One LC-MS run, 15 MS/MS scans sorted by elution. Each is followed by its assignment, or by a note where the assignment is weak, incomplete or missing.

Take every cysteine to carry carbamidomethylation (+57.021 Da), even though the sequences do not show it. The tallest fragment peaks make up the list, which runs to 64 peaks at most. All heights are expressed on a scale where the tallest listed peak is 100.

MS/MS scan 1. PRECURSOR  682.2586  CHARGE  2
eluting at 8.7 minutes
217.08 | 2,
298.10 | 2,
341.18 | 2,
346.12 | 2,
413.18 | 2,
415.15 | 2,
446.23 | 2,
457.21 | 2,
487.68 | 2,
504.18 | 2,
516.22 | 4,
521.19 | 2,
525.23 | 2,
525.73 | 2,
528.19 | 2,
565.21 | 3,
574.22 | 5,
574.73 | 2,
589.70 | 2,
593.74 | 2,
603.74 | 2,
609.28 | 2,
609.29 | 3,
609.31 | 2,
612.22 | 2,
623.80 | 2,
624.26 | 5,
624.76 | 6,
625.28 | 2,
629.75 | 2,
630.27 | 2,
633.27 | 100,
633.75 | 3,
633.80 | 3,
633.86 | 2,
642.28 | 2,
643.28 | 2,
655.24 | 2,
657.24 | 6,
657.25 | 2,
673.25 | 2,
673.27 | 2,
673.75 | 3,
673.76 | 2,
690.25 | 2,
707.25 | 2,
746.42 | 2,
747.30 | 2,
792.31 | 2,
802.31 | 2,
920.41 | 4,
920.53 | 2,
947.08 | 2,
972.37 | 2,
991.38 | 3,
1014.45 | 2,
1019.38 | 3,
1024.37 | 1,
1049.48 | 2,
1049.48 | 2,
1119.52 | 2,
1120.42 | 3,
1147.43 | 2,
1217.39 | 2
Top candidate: SEESSHYS(ph)TEK, 0.80; or SEESSHYST(ph)EK, 0.20
The fragments leave the site open.
Protein: Double-stranded RNA-specific adenosine deaminase (ADAR, P55265)
Residues: 581-591
Annotation, assuming the first: precursor-H3PO4^2 633.27 | y9^2 574.22 | y8-H3PO4 920.41 | y9-H2O^2 565.21 | y5-H3PO4 609.29 | precursor-NH3^2 673.75 | y9 1147.43 | y9-H3PO4^2 isotope 525.73 | b4-H2O 415.15 | y9-H3PO4^2 525.23 | b10 1217.39 | precursor-H2O^2 673.25 | y5 707.25 | b7-H2O 802.31 | b3 346.12 | y4-H3PO4 446.23 | b6 657.25

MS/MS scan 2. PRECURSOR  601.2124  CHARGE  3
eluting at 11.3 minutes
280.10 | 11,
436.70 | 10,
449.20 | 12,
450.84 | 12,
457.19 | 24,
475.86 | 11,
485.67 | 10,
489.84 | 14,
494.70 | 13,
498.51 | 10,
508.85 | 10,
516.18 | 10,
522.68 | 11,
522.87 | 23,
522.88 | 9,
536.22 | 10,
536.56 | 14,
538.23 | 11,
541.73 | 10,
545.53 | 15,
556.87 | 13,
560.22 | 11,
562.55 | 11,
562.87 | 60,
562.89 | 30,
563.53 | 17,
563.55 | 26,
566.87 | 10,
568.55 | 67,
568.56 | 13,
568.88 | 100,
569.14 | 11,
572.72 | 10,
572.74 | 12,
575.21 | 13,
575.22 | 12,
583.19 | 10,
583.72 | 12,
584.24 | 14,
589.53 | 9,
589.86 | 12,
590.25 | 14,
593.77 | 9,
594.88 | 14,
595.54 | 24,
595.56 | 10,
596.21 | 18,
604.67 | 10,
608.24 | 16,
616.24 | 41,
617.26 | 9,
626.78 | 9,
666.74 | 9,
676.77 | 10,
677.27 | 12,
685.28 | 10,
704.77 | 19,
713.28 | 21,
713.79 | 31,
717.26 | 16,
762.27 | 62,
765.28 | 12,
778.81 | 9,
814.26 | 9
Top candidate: DYGHSS(ph)SRDDY(ph)PSR, 0.40; or DYGHSSS(ph)RDDY(ph)PSR, 0.40; or DYGHS(ph)SSRDDY(ph)PSR, 0.10
The fragments leave the site open.
Annotation, assuming the first: precursor-H3PO4^3 isotope 568.88 | precursor-H3PO4^3 568.55 | y12^2 762.27 | y13^3 562.87 | y10-H3PO4^2 616.24 | y12-H3PO4^2 isotope 713.79 | precursor-NH3^3 595.54 | y12-H3PO4^2 713.28 | y5 717.26 | y7^2 494.70 | b13-H3PO4^2 765.28 | b5 560.22 | y9-H3PO4^2 572.72 | b8^2 485.67 | b13^2 814.26

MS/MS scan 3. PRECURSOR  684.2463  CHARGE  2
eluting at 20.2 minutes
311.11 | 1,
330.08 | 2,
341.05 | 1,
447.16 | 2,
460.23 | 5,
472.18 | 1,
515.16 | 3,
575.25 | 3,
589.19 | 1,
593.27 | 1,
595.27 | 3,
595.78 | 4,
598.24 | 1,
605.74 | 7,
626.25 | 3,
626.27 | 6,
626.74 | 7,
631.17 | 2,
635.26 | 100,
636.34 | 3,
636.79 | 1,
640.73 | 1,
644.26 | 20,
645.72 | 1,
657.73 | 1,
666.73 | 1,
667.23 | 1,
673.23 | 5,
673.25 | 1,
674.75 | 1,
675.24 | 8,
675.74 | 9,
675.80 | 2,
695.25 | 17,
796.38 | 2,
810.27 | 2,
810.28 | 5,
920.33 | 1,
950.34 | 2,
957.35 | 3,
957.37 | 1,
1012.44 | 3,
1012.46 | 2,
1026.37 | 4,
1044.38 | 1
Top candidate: S(ph)RSFDYNY(ph)R, 0.60; or SRS(ph)FDYNY(ph)R, 0.35
The fragments leave the site open.
Protein: Serine/arginine-rich splicing factor 10 (SRSF10, O75494)
Residues: 131-139
Annotation, assuming the first: precursor-H3PO4^2 635.26 | y4 695.25 | precursor-NH3^2 675.74 | precursor-H2O^2 675.24 | b4-H3PO4 460.23 | b5 673.23 | y5 810.28 | y7-H2O 1026.37 | y3-NH3 515.16 | y6 957.35 | b5-H3PO4 575.25 | b7 950.34 | y7 1044.38

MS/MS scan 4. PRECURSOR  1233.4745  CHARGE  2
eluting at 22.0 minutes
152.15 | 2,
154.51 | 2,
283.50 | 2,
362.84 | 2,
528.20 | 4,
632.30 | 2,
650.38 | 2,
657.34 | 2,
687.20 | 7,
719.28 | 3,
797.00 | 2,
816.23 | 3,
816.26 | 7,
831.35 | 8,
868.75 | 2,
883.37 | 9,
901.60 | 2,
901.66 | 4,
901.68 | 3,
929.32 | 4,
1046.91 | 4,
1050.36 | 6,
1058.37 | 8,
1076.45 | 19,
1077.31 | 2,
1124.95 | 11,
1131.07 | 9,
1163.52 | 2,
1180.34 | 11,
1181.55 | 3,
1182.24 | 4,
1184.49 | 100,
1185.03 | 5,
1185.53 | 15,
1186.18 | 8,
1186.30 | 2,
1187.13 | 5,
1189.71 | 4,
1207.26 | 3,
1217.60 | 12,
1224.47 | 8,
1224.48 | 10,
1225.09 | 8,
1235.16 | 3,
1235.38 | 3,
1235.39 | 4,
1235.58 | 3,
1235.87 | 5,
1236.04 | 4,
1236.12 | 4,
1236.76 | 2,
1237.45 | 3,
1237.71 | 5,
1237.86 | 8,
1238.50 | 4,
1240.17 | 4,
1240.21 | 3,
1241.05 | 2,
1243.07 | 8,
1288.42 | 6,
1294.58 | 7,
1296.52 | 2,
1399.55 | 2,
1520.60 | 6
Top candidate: FS(ph)GEEGEIEDDESGTENREEK, 0.90
Monoisotopic mass: 2464.9391 Da
Protein: Thyroid hormone receptor-associated protein 3 (THRAP3, Q9Y2W1)
Residues: 927-947
Annotation: precursor-H3PO4^2 1184.49 | y19^2 1076.45 | b9 1058.37 | b8-H3PO4 831.35 | precursor-H2O^2 1224.47 | b7 816.26 | b6 687.20 | b11 1288.42 | y13-NH3 1520.60 | b8 929.32 | b19-H3PO4^2 1046.91 | y5-H2O 657.34

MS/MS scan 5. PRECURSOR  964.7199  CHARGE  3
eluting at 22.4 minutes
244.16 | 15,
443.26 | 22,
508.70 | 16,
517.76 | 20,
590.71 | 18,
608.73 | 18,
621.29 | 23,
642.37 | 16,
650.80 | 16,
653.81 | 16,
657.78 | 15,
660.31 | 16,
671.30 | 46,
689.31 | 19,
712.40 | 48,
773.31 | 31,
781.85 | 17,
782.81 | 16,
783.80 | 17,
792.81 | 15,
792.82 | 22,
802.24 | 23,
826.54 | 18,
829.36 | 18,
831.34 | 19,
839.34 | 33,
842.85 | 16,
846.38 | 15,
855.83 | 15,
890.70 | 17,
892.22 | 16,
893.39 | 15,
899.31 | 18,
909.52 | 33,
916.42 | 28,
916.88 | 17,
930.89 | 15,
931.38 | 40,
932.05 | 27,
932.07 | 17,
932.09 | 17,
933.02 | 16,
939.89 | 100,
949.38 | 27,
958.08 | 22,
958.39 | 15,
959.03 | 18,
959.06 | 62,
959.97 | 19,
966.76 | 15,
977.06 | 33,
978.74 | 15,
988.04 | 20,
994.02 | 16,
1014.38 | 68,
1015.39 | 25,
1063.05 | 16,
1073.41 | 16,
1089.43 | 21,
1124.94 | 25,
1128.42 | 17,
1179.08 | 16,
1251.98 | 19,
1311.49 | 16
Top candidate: RGPNYTSGY(ph)GTNSELSNPS(ph)ETESER, 0.20; or RGPNY(ph)TSGYGTNSELSNPS(ph)ETESER, 0.15; or RGPNYTSGY(ph)GTNSELSNPSETES(ph)ER, 0.05; or another sequence or form, 0.60
The fragments leave the site open.
Annotation, assuming the first: b17^2 939.89 | y8 1014.38 | b15^2 839.34 | precursor-H3PO4^3 932.05 | y5 621.29 | precursor-NH3^3 959.03 | y7-H2O 899.31 | y9 1128.42 | b14^2 782.81 | b17-H2O^2 930.89

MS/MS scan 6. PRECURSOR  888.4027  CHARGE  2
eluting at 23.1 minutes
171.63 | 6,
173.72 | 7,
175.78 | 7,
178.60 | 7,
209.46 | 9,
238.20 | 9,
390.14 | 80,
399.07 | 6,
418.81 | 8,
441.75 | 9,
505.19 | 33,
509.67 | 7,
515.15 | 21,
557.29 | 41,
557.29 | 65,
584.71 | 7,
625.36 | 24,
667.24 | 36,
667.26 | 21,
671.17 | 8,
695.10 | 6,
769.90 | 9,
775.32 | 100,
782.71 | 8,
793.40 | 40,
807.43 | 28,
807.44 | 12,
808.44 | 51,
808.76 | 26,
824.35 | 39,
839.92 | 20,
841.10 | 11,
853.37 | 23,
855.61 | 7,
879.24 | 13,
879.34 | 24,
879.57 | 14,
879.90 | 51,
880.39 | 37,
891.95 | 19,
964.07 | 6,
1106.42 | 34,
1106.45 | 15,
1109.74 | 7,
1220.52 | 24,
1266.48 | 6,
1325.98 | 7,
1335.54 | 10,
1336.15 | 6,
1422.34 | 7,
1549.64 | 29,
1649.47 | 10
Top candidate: LISQDIHSNTYNY(ph)K, 0.85; or another sequence or form, 0.15
Monoisotopic mass: 1774.7927 Da
Protein: 60S ribosomal export protein NMD3 (NMD3, Q96D46)
Residues: 226-239
Annotation: y12^2 775.32 | y2 390.14 | b5 557.29 | precursor-NH3^2 879.90 | y4 667.24 | y8 1106.42 | y12 1549.64 | b7 807.44

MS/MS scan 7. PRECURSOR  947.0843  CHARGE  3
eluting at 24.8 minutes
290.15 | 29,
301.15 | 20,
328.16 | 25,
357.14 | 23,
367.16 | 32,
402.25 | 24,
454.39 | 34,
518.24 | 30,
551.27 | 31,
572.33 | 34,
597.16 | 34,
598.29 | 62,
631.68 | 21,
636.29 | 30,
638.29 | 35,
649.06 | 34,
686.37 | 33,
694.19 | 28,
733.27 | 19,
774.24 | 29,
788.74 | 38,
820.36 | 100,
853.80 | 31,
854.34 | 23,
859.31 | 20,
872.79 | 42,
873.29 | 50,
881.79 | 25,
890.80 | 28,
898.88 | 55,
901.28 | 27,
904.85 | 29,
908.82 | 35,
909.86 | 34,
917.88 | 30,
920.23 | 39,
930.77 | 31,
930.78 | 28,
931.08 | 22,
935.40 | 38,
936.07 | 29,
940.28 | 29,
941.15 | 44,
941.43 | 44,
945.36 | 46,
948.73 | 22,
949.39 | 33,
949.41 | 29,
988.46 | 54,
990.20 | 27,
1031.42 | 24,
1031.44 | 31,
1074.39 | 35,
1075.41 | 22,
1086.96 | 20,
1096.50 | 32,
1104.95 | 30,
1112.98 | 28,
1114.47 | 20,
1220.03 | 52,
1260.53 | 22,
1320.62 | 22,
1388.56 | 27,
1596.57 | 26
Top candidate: QATTNVYQVQTGSEY(ph)TDTSNHSSLK, 0.40; or another sequence or form, 0.60
Annotation: b6-NH3 598.29 | y9 988.46 | precursor-NH3^3 941.43 | y18^2 1031.44 | y16^2 917.88 | y19^2 1112.98 | b3 301.15

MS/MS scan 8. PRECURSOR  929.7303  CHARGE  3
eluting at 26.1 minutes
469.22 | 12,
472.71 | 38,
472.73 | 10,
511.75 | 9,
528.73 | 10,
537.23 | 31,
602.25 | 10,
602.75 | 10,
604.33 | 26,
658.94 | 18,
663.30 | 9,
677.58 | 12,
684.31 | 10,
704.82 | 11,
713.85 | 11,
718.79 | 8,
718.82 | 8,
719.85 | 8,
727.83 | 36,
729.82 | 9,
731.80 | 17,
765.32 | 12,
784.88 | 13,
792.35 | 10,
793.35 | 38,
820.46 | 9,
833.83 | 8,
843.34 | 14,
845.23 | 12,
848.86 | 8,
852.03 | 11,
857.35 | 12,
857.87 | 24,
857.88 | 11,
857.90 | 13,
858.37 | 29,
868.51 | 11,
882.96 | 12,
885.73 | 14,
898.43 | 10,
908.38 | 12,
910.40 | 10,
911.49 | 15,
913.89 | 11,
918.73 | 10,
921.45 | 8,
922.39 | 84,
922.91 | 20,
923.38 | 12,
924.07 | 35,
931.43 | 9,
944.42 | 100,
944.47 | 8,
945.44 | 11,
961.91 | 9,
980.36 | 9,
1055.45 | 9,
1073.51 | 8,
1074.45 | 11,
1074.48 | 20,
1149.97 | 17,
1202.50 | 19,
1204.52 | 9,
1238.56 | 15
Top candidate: LPQQDHTTTTDSEMEEPY(ph)LQESK, 0.90
Monoisotopic mass: 2786.1630 Da
Protein: Polyhomeotic-like protein 2 (PHC2, Q8IXK0)
Residues: 610-632
Annotation: y7 944.42 | b16^2 922.39 | b14^2 793.35 | y7^2 472.71 | b13^2 727.83 | precursor-NH3^3 924.07 | y8^2 537.23 | b15^2 isotope 858.37 | y5 604.33 | b15^2 857.87 | y9 1202.50 | y11^2 731.80 | b11 1238.56 | b16-NH3^2 913.89 | b12^2 663.30 | b9^2 511.75 | y8-H2O 1055.45 | b17-H2O^2 961.91 | b13-H2O^2 718.82 | b15-H2O^2 848.86 | b8 921.45

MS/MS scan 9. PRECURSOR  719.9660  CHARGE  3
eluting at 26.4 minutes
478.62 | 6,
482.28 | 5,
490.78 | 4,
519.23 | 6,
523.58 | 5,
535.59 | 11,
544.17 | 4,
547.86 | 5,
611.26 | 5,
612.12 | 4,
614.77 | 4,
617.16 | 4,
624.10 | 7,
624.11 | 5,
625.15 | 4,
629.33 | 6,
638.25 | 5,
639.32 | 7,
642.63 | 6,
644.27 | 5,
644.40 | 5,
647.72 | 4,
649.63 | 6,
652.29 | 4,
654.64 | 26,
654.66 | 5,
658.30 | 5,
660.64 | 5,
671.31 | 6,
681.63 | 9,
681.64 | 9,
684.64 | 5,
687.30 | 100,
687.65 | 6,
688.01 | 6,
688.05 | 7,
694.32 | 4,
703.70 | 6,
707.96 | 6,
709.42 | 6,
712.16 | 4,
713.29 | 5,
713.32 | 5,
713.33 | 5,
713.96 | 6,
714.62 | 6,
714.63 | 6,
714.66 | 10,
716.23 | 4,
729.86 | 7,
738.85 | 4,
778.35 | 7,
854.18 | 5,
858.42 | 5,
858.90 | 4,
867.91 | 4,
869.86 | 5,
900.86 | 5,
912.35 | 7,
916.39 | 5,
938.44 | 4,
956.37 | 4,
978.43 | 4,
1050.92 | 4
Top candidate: DLEFS(ph)HS(ph)DSRDQVIGHR, 0.50; or DLEFS(ph)HSDS(ph)RDQVIGHR, 0.20; or DLEFSHS(ph)DS(ph)RDQVIGHR, 0.15
The fragments leave the site open.
Protein: SURP and G-patch domain-containing protein 2 (SUGP2, Q8IX01)
Residues: 110-126
Annotation, assuming the first: precursor-H3PO4^3 687.30 | y13-H3PO4^2 778.35 | precursor-H2O^3 713.96 | y6 709.42 | y4 482.28 | y15-H3PO4^2 916.39 | y14^2 900.86 | y8^2 490.78 | y15-H2O^2 956.37 | b11-H2O^2 716.23

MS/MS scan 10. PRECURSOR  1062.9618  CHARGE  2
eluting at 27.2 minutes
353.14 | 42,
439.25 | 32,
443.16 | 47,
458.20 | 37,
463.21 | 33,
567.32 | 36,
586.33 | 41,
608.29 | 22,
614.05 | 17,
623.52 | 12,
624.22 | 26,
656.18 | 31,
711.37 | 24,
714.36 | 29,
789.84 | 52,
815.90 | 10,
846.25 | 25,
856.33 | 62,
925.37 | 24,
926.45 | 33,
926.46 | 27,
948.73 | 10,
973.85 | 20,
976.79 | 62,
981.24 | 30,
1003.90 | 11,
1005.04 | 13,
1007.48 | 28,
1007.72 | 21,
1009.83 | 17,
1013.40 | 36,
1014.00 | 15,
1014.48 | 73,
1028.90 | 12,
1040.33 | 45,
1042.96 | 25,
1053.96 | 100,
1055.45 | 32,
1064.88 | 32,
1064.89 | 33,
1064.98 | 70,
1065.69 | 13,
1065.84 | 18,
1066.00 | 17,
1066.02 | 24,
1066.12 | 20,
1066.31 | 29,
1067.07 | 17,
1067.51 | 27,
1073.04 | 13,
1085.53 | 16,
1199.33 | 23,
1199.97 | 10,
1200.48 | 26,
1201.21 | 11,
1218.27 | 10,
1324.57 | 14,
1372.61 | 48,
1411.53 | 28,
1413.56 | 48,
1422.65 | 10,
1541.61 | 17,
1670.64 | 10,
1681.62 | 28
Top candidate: KLDVEEPDSANSSFYS(ph)TR, 0.40; or KLDVEEPDSANSSFY(ph)STR, 0.15; or KLDVEEPDSANSSFYST(ph)R, 0.10; or KLDVEEPDS(ph)ANSSFYSTR, 0.10; or another sequence or form, 0.25
The fragments leave the site open.
Annotation, assuming the first: precursor-H2O^2 1053.96 | y9-H3PO4 1014.48 | b13 1372.61 | y3 443.16 | b5-H2O 567.32 | b8 926.45 | b4-NH3 439.25 | b6 714.36 | y12 1411.53 | b16^2 925.37

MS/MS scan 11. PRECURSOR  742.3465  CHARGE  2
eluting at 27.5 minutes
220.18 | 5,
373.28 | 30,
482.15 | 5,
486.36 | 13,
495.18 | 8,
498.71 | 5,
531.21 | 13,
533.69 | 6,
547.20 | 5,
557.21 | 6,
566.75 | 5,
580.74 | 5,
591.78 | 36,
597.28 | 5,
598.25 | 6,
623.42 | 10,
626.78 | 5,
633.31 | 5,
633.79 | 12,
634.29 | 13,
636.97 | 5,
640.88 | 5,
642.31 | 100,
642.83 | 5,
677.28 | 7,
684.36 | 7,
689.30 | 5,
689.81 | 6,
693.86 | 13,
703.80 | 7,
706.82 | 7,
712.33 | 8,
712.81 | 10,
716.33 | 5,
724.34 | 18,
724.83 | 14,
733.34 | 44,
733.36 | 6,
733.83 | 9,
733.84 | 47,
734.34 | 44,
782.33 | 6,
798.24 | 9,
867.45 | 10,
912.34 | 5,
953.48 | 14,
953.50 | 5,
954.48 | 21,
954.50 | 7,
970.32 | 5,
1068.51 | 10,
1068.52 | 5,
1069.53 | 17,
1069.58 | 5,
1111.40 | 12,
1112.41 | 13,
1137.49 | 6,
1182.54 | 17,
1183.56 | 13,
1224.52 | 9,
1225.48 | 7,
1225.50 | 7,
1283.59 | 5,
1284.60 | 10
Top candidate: AETNDSY(ph)HIILK, 0.98
Monoisotopic mass: 1482.6756 Da
Protein: Alpha-globin transcription factor CP2 (TFCP2, Q12800)
Residues: 491-502
Annotation: y10^2 642.31 | precursor-H2O^2 isotope 733.84 | precursor-H2O^2 733.34 | y9^2 591.78 | y3 373.28 | y9 1182.54 | y7 953.48 | b9 isotope 1112.41 | y4 486.36 | y10-NH3^2 isotope 634.29 | b5 531.21 | y10-NH3^2 633.79 | b9 1111.40 | y8 1068.51 | y5 623.42 | precursor-NH3^2 733.83 | y11^2 706.82 | y10 1283.59 | b9-H2O^2 547.20

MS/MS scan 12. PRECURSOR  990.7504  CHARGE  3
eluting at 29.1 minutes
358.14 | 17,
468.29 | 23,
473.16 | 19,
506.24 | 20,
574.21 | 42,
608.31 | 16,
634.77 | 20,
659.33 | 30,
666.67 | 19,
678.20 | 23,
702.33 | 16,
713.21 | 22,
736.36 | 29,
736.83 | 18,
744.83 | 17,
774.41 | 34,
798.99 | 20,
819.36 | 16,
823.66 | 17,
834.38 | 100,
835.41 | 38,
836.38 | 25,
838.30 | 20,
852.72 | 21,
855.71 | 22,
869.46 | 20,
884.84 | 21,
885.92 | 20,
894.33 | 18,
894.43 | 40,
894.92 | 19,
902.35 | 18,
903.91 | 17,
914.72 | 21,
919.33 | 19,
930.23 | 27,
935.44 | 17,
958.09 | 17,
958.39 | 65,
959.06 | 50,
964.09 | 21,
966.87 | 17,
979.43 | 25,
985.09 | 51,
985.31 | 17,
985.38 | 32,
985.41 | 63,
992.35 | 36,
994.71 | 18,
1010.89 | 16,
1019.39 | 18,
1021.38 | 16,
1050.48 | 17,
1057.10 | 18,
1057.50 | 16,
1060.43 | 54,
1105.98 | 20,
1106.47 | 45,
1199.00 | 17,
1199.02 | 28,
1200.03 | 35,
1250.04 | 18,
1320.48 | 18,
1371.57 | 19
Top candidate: NDQDTWDYTNPNLS(ph)GQGDPGSNPNKR, 0.30; or NDQDTWDY(ph)TNPNLSGQGDPGSNPNKR, 0.25; or another sequence or form, 0.45
The fragments leave the site open.
Annotation, assuming the first: b5 574.21 | y21^2 1199.02 | y8 869.46 | y20^2 1105.98 | b4 473.16 | precursor-H3PO4^3 958.09 | y14-H2O^2 744.83 | b3 358.14

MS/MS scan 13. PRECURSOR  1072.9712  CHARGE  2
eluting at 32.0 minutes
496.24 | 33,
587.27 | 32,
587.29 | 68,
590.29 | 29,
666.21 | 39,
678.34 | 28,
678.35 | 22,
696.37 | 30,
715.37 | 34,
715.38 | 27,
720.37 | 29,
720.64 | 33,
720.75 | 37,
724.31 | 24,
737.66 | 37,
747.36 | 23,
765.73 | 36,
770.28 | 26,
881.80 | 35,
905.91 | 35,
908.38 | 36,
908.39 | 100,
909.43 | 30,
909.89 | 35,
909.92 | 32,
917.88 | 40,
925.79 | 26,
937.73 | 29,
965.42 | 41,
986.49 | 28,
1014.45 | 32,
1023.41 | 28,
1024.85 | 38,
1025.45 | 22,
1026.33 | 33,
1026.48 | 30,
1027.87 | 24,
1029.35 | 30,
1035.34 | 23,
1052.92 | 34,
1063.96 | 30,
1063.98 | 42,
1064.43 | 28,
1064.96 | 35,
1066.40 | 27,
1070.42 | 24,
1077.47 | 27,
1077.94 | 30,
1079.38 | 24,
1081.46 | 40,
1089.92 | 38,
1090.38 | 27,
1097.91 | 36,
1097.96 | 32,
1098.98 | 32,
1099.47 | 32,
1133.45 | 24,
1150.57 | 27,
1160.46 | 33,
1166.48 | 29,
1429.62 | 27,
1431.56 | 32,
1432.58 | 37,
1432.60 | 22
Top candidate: ESLPSTVSANSLY(ph)EPEGER, 0.60; or ESLPSTVSANS(ph)LYEPEGER, 0.20; or ESLPSTVS(ph)ANSLYEPEGER, 0.10
The fragments leave the site open.
Protein: Arf-GAP with coiled-coil, ANK repeat and PH domain-containing protein 2 (ACAP2, Q15057)
Residues: 574-592
Annotation, assuming the first: y16^2 908.39 | b5-H2O 496.24 | y12 1431.56 | y5 587.27 | b7-H2O 696.37 | precursor-H2O^2 1063.96 | b10 986.49 | b13 1429.62

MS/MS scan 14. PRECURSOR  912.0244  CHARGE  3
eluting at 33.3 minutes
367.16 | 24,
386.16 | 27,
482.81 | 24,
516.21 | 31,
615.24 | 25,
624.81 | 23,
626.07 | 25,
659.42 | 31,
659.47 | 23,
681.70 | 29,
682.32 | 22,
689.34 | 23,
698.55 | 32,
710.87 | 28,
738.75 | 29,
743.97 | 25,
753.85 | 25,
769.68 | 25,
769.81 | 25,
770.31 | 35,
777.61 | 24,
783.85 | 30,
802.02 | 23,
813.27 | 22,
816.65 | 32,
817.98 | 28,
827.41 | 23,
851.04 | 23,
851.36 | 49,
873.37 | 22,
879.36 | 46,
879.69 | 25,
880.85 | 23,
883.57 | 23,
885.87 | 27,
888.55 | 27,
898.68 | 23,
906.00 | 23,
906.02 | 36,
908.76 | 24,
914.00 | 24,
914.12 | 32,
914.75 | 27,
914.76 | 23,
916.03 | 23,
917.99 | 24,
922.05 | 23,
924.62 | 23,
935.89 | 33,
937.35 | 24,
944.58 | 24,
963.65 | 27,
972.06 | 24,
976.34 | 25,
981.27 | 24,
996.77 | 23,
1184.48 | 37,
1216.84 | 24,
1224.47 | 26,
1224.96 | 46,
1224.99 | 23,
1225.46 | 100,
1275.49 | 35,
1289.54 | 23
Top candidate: GQTPLT(ph)EGSEDLDGHS(ph)DPEESFAR, 0.15; or GQTPLTEGS(ph)EDLDGHS(ph)DPEESFAR, 0.15; or GQT(ph)PLTEGSEDLDGHS(ph)DPEESFAR, 0.10; or GQTPLTEGSEDLDGHS(ph)DPEES(ph)FAR, 0.05; or another sequence or form, 0.55
The fragments leave the site open.
Annotation, assuming the first: y21^2 2nd isotope 1225.46 | precursor-H3PO4^3 879.36 | y21^2 isotope 1224.96 | precursor-H2O^3 906.02 | y13^2 770.31 | y21^3 816.65 | y21^2 1224.47 | b4-NH3 367.16

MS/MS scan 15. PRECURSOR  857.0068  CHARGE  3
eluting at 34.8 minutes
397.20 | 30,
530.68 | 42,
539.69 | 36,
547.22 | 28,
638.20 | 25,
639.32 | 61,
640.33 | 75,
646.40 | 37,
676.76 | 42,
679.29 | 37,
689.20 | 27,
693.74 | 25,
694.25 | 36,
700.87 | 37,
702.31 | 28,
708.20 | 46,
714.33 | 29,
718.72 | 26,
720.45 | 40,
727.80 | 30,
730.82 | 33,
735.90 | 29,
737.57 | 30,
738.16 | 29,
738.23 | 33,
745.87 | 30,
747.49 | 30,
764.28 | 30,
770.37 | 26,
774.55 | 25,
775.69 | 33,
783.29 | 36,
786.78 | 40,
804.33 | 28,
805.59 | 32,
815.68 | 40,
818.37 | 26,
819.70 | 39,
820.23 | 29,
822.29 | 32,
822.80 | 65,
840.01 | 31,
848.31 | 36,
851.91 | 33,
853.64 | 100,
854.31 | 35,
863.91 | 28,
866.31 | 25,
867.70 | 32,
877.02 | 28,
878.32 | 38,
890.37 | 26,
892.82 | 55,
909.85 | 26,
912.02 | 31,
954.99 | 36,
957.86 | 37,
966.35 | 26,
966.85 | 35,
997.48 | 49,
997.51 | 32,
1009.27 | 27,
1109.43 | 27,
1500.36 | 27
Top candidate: TATCHS(ph)SSS(ph)PPIDAASAEPYGFR, 0.25; or T(ph)ATCHSSSS(ph)PPIDAASAEPYGFR, 0.15; or TAT(ph)CHSSSS(ph)PPIDAASAEPYGFR, 0.15; or TATCHS(ph)SS(ph)SPPIDAASAEPYGFR, 0.05; or another sequence or form, 0.40
The fragments leave the site open.
Annotation, assuming the first: y5 639.32 | y9 997.48 | b12^2 isotope 694.25 | b10-H3PO4^2 539.69 | b6 738.23 | b15^2 822.29 | y14^2 745.87 | b12^2 693.74

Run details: In terms of species, the sample is from Homo sapiens. The sample: strain: HEK293T; material: cell lysate; extract: TiO2 phosphopeptide enrichment. Digest: trypsin.